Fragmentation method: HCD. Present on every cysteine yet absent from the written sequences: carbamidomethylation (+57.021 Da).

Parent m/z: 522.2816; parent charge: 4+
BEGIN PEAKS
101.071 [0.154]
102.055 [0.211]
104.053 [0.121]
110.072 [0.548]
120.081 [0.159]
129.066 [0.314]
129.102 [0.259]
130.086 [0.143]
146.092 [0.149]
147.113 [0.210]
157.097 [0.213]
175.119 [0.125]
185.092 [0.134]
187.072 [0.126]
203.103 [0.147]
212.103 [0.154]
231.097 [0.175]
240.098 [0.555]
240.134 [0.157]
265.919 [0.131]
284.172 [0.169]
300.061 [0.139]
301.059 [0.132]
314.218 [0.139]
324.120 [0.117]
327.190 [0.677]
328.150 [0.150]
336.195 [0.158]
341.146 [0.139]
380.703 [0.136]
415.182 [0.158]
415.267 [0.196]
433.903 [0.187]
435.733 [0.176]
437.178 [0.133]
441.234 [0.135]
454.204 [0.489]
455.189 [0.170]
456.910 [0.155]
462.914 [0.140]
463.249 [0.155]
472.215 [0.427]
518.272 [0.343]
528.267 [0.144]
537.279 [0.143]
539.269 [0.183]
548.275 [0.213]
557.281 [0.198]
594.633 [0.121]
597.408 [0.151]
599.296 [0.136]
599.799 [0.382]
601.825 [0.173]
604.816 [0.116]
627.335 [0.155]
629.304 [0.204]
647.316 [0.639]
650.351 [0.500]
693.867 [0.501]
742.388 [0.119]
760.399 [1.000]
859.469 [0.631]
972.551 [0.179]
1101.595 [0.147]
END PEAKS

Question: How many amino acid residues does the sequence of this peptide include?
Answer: 18 residues.

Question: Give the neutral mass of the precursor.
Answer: 2085.097 Da. Working: subtract the proton mass 1.00728 from the m/z, then multiply by 4.

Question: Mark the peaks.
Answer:
101.071	a1
102.055	Imm-E
110.072	Imm-H
120.081	Imm-F
129.102	y1-H2O
130.086	y1-NH3
147.113	y1
157.097	internal SP-CO
185.092	internal SP
203.103	internal TE-CO
231.097	internal TE
284.172	y2
328.150	internal PTE
380.703	y6(2+)
415.182	internal SPTE
433.903	y11(3+)
441.234	internal PTEI
462.914	y12(3+)
463.249	y12(3+)+i
518.272	y4
601.825	y10(2+)
629.304	y5-H2O
647.316	y5
650.351	y11(2+)
693.867	y12(2+)
742.388	y6-H2O
760.399	y6
859.469	y7
972.551	y8
1101.595	y9

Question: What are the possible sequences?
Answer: QSEKKVSPTEIVLESFHK, 90%